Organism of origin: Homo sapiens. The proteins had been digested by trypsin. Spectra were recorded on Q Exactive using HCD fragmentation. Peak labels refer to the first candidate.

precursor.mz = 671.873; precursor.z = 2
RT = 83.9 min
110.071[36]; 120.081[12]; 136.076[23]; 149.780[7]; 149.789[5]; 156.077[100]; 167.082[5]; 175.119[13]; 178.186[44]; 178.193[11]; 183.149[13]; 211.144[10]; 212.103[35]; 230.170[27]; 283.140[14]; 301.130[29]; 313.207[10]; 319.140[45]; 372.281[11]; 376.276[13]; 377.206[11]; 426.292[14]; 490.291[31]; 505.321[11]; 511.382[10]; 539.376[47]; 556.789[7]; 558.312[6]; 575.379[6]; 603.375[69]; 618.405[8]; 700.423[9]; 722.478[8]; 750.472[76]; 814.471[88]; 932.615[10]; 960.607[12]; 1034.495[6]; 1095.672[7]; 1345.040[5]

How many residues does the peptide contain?
It has 9 residues.

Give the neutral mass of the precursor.
It comes to 1341.731 Da, via (m/z − 1.00728) × 2.

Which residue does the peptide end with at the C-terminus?
The residue is histidine (H).

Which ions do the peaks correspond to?
mz,ion
156.077,y1
319.140,y2
377.206,b1
490.291,b2
603.375,b3
700.423,b4
814.471,b5
301.130,y2-H2O
426.292,b2-CH4SO
539.376,b3-CH4SO
750.472,b5-CH4SO
960.607,b7-CH4SO
575.379,a3
183.149,int. LP-CO
211.144,int. LP
212.103,int. PN
110.071,Imm-H
136.076,Imm-Y
230.170,cleaved tag

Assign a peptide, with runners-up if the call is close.
#1 [TMT6plex]-M[Oxidation]ILPNPLYH, 0.99

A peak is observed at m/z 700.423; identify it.
The m/z 700.423 peak is b4, meaning the first 4 residues (MILP), charge 1+.

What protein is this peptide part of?
Medium-chain acyl-CoA ligase ACSF2, mitochondrial (ACSF2, Q96CM8), residues 303 to 311.